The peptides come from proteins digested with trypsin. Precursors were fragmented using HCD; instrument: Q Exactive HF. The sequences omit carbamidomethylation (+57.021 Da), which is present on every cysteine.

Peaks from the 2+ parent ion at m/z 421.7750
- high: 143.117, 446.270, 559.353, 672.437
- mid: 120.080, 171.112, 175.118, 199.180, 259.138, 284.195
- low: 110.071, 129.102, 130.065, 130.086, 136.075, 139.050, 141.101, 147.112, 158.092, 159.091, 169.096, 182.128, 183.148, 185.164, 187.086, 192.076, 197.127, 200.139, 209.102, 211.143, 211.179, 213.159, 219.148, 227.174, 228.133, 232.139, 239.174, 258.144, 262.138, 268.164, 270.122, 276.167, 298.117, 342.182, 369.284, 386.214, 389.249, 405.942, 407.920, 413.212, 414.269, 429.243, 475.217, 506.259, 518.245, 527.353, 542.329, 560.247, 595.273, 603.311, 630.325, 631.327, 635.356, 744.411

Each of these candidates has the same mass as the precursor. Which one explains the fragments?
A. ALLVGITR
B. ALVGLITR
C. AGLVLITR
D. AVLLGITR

AVLLGITR, option D. Number of matched b and y ions: 4 for A, 5 for B, 3 for C and 8 for D.

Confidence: 99%
Peak labels: a2 143.117 | y1-NH3 158.092 | b2 171.112 | y1 175.118 | internal VL-CO 185.164 | internal LL-CO 199.180 | internal VL 213.159 | internal LL 227.174 | y2-NH3 259.138 | y2 276.167 | b3 284.195 | y3 389.249 | y4-NH3 429.243 | y4 446.270 | y5-NH3 542.329 | y5 559.353 | y6 672.437
Another precursor seems to contribute: NIANM[+15.9949]VPPFDK (3+, m/z 421.21): y1 147.112 | b2 228.133 | y2 262.138 | b4 413.212 | y4 506.259 | b5 560.247 | y5 603.311